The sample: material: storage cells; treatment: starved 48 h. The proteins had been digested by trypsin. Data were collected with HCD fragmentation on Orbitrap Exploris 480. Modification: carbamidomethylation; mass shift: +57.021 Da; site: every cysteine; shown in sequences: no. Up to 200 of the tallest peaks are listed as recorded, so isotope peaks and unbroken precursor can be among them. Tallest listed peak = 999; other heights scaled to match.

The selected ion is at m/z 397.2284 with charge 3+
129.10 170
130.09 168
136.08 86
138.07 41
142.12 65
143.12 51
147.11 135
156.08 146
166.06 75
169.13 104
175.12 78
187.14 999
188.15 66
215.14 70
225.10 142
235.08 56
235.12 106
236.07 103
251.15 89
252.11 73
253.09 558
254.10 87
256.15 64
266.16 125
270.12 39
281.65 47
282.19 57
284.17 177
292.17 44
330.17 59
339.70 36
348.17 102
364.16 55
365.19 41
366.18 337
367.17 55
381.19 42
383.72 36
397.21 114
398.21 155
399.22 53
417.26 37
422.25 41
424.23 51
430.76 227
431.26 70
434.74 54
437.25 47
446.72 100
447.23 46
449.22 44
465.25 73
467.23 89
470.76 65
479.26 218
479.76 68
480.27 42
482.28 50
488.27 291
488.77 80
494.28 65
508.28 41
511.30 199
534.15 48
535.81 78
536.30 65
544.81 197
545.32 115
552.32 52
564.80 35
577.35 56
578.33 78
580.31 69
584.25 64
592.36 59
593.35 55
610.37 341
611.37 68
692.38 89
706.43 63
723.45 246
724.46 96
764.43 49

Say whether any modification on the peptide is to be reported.
None to report.

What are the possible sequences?
TLDHLVINHK
Assignment confidence: 0.99
Lower-ranked matches: n/a

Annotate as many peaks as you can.
  129.10 y1-H2O
  130.09 y1-NH3
  147.11 y1
  187.14 a2
  188.15 a2 13C
  215.14 b2
  225.10 internal DH-CO
  251.15 internal HL
  252.11 internal NH
  253.09 internal DH
  254.10 internal DH 13C
  256.15 y4^2
  266.16 y2-H2O
  281.65 b5-H2O^2
  284.17 y2
  330.17 b3
  365.19 internal INH
  366.18 internal LDH
  381.19 y3-NH3
  422.25 y7-NH3^2
  430.76 y7^2
  431.26 y7^2 13C
  449.22 b4-H2O
  465.25 internal DHLV
  467.23 b4
  479.26 y8-H2O^2
  479.76 y8-H2O^2 13C
  480.27 y8-H2O^2 13C2
  488.27 y8^2
  488.77 y8^2 13C
  494.28 y4-NH3
  511.30 y4
  535.81 y9-H2O^2
  536.30 y9-NH3^2
  544.81 y9^2
  545.32 y9^2 13C
  552.32 a5
  580.31 b5
  593.35 y5-NH3
  610.37 y5
  611.37 y5 13C
  706.43 y6-NH3
  723.45 y6

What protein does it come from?
Hydroxysteroid 11-beta-dehydrogenase 1-like protein (RvY_04960-1, A0A1D1UWK4, Ramazzottius varieornatus), residues 114 to 123.

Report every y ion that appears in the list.
y1, y2, y4, y5, y6, y7, y8 and y9.

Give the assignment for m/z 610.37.
m/z 610.37, ion y5, the last 5 residues (VINHK), charge 1+.

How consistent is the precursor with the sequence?
m/z calculated: 397.2278. Resulting error: +1.6 ppm.